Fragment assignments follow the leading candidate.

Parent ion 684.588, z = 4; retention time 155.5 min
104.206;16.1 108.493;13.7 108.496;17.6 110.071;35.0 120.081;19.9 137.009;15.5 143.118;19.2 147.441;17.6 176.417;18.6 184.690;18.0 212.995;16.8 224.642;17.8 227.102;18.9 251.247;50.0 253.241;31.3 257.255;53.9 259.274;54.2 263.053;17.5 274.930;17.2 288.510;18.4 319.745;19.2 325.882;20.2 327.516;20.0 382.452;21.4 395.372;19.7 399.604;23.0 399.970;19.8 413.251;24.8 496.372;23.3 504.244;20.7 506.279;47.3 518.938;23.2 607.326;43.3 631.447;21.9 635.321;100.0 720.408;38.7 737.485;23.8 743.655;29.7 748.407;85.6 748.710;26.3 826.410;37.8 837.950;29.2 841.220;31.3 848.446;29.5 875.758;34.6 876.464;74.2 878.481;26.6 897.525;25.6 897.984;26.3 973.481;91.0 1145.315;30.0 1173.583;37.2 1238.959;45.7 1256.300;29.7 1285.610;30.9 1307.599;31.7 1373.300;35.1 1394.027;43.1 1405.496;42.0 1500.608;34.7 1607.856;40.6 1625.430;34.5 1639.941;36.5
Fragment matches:
m/z 826.410: y7
m/z 973.481: y8
m/z 506.279: b2
m/z 635.321: b3
m/z 748.407: b4
m/z 876.464: b5
m/z 607.326: a3
m/z 720.408: a4
m/z 110.071: imm. H
m/z 120.081: imm. F
Proposed peptides: {"[+229.1629]-FEEIQSTPESWAQFSHDNVVR": "very likely, 90%"}
Modifications: a TMT 6/10/11-plex tag on the N-terminus
Calculated mass: 2734.3190 Da
Bond coverage: 6 of 20
Neutral mass: 2734.323 Da
Order not fixed by the main ion series: F1-E2, S6-Q13, S15-R21

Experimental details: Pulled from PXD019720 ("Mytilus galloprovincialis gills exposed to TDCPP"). The sample comes from Mytilus galloprovincialis. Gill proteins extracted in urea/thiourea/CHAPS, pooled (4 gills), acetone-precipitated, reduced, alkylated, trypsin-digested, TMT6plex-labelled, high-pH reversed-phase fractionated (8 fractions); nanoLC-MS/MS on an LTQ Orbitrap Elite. Recorded for this sample: run type: fraction series; material: gills; mixed conditions: control, solvent control (acetone) and TDCPP 10 µg/L at 7 and 28 days; extract: high pH reversed-phase peptide fraction; fraction: fraction 4. The digest was prepared with trypsin. Instrument: LTQ Orbitrap Elite.